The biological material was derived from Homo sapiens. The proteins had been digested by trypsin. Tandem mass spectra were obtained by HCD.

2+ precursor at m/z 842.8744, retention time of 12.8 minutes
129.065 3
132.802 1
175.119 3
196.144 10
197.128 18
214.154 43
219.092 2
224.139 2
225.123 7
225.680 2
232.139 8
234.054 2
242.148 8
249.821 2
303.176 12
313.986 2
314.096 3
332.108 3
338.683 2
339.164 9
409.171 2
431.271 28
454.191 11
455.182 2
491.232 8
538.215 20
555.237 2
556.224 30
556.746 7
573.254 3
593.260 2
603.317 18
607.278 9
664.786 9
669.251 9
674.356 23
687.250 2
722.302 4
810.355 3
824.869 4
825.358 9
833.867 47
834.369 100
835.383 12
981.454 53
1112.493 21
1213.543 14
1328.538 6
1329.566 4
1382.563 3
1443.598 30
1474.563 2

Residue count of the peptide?
The peptide is 15 residues long.

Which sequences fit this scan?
{"QIDDTMFC[+57.0215]AGDKAGR": "high"}

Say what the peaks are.
129.065 -> int. AG; 175.119 -> y1; 214.154 -> a2; 224.139 -> b2-18; 225.123 -> b2-17; 232.139 -> y2; 242.148 -> b2; 303.176 -> y3; 314.096 -> int. DDT-18; 332.108 -> int. DDT; 339.164 -> b3-18; 431.271 -> y4; 454.191 -> b4-18; 455.182 -> b4-17; 491.232 -> y9^2; 555.237 -> b5-18; 556.224 -> b5-17; 556.746 -> y10^2; 573.254 -> b5; 603.317 -> y6; 607.278 -> y11^2; 664.786 -> y12^2; 674.356 -> y7; 722.302 -> y13^2; 833.867 -> precursor-18^2; 834.369 -> precursor-17^2; 981.454 -> y9; 1112.493 -> y10; 1213.543 -> y11; 1382.563 -> b12; 1443.598 -> y13